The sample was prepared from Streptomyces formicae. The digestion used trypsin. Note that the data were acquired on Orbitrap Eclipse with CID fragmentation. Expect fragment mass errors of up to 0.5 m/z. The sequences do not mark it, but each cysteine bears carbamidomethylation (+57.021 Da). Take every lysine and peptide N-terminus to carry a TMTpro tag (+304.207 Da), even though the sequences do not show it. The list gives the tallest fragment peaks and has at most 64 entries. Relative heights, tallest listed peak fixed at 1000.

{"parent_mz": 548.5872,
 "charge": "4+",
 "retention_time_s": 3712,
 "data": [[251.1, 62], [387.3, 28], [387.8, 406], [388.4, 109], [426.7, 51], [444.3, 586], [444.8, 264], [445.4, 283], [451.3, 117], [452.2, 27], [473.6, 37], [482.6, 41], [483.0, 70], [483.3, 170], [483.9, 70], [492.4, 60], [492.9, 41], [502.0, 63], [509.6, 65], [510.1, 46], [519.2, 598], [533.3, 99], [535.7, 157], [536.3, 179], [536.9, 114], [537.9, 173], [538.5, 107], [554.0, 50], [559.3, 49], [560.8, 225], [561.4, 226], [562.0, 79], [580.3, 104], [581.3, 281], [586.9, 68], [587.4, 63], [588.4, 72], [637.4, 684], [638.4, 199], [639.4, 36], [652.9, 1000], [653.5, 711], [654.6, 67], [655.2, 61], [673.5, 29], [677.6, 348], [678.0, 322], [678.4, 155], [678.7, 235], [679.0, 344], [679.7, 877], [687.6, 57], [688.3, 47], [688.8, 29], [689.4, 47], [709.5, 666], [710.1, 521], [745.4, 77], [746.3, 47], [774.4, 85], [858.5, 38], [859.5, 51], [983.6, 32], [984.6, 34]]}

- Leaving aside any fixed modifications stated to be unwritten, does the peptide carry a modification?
  No modifications to list.

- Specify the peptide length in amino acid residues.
  Residues: 11.

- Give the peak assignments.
  451.3 = y1, 580.3 = y2, 637.4 = y3, 774.4 = y4, 387.8 = y4(2+), 444.3 = y5(2+), 533.3 = b2, 483.3 = b3(2+), 588.4 = b5(2+), 652.9 = b6(2+), 709.5 = b7(2+), 519.2 = b8(3+), 581.3 = b10(3+), 452.2 = y1+i, 638.4 = y3+i

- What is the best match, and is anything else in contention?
  LDKPLEIHGEK (near certain, 99%)

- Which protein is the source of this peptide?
  Conserved membrane protein in copper uptake, YcnI (KY5_3980, A0A291QBQ3), residues 91 to 101.

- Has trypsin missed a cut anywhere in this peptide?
  Missed cleavages: none.

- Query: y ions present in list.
  y1, y2, y3, y4 and y5.